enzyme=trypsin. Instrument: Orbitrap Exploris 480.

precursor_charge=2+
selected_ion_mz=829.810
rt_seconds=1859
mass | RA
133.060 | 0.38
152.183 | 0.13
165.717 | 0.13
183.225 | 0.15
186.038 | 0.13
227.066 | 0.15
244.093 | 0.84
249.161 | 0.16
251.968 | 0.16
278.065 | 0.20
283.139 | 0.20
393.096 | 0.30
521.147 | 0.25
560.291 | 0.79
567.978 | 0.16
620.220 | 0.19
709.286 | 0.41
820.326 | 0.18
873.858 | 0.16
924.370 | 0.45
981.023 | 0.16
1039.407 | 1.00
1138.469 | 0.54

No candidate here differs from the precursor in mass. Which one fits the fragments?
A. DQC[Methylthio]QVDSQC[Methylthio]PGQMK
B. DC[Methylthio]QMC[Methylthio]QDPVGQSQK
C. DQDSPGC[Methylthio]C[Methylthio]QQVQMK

(A)
The counts of b and y ions that match are 9 for A, 1 for B and 1 for C.

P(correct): 99%
Marked peaks:
| m/z | ion |
|---|---|
| 1039.41 | y9 |
| 244.09 | b2 |
| 560.29 | y5 |
| 1138.47 | y10 |
| 924.37 | y8 |
| 709.29 | y6 |
| 393.10 | b3 |
| 521.15 | b4 |
| 278.07 | QC[Methylthio] internal |
| 283.14 | PGQ internal |
| 620.22 | b5 |
| 820.33 | y7-NH3 |
| 227.07 | b2-NH3 |